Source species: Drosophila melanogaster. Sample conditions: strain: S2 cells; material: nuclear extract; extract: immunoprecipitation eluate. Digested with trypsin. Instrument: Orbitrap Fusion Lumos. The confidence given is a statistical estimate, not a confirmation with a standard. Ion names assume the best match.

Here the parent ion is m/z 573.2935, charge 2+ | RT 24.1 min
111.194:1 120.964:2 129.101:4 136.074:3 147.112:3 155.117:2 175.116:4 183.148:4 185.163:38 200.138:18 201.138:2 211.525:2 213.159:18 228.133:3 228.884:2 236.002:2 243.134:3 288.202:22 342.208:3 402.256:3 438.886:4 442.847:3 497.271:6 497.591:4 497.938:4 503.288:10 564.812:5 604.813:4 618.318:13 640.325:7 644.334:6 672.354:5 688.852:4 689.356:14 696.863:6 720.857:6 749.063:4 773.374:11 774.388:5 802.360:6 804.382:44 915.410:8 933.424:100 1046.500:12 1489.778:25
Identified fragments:
175.116: y1
503.288: y4
618.318: y5
689.356: y6
804.382: y7
933.424: y8
1046.500: y9
213.159: b2
915.410: y8-H2O
185.163: a2
200.138: int LN-CO
228.133: int LN
243.134: int LE
What it could be:
- VLEDADTLNR: confident
PTMs: none | Chemical formula: C47H80N14O19 | Monoisotopic mass: 1144.5724 Da | Explained intensity: 63% | Bond coverage: 7 of 9 | Protein match: GH08043p (Dmel\CG3223, Q9VHX2) | Location: 55-64 | Taxon: Drosophila melanogaster | Observed mass: 1144.572 Da | Residues the ladder does not order: T7-N9